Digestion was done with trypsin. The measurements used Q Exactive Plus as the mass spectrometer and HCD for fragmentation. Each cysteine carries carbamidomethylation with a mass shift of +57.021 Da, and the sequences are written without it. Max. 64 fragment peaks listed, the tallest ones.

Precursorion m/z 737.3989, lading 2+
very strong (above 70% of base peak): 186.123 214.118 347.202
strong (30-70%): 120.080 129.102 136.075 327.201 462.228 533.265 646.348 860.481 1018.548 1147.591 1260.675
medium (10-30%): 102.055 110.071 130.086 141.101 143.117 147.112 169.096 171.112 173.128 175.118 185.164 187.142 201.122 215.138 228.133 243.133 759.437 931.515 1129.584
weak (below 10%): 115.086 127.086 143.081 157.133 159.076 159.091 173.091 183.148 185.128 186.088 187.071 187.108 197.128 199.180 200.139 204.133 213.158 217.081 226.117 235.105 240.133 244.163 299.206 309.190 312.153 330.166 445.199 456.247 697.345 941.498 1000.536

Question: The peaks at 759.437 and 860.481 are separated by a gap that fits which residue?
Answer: The gap is 101.044, which matches threonine (T), residue mass 101.048.

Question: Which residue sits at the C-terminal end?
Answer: It is arginine (R).

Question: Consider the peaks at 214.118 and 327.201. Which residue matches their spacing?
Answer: The residue matching the gap of 113.083 is leucine or isoleucine (L/I), residue mass 113.084.

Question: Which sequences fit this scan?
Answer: NVLESATLLAN(deam)TAR
Estimated confidence: 99%

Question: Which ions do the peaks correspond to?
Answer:
102.055 immonium E
157.133 internal LA-CO
159.076 internal SA
173.091 internal AT
175.118 y1
185.128 internal LA
185.164 internal VL-CO
186.123 a2
187.071 internal AN(deam)
187.142 internal TL-CO
197.128 internal TL-H2O
213.158 internal VL
214.118 b2
215.138 internal TL
217.081 internal ES
243.133 internal LE
299.206 a3
309.190 b3-H2O
312.153 internal LES-H2O
327.201 b3
330.166 internal LES
347.202 y3
445.199 y4-NH3
456.247 b4
462.228 y4
533.265 y5
646.348 y6
697.345 b7-H2O
759.437 y7
860.481 y8
931.515 y9
1000.536 y10-H2O
1018.548 y10
1129.584 y11-H2O
1147.591 y11
1260.675 y12

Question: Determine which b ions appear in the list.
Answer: b2, b3 and b4.